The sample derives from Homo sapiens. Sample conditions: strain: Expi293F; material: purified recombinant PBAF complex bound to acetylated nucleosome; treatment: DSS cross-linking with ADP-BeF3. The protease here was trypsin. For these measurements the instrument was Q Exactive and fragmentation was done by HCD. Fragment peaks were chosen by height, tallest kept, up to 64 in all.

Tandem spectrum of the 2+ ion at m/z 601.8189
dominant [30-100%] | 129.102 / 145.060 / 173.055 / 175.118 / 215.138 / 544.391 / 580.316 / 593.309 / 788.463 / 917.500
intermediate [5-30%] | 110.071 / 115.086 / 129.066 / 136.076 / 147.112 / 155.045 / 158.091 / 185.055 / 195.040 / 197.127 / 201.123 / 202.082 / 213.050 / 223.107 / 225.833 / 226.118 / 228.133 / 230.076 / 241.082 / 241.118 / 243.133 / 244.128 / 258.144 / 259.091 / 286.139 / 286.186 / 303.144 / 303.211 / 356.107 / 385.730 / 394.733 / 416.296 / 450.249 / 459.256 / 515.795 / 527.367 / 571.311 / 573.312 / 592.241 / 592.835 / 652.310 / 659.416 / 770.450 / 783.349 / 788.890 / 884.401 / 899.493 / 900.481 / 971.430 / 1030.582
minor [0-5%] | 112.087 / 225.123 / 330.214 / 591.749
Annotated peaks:
* 112.09 = R-NH3 immonium
* 145.06 = a1
* 158.09 = y1-NH3
* 173.06 = b1
* 175.12 = y1
* 215.14 = internal IE-CO
* 225.12 = internal IE-H2O
* 241.08 = internal EE-H2O
* 243.13 = internal IE
* 244.13 = internal DK
* 258.14 = a2
* 259.09 = internal EE
* 286.14 = b2
* 286.19 = y2-NH3
* 303.21 = y2
* 330.21 = y5^2
* 385.73 = y6-H2O^2
* 394.73 = y6^2
* 416.30 = y3
* 450.25 = y7-H2O^2
* 459.26 = y7^2
* 515.80 = y8^2
* 527.37 = y4-NH3
* 544.39 = y4
* 593.31 = precursor-NH3^2
* 659.42 = y5
* 770.45 = y6-H2O
* 788.46 = y6
* 899.49 = y7-H2O
* 900.48 = y7-NH3
* 917.50 = y7
* 1030.58 = y8
Best match: (carb)-EIEEDKLKR (90%)
Modifications: carbamylation on the N-terminus
Elemental formula: C50H87N15O19
Mass error: -5.8 ppm
Share of listed intensity explained: 65%
Bonds covered: 8 of 8
Organism: Homo sapiens
Stretches of unproven order: none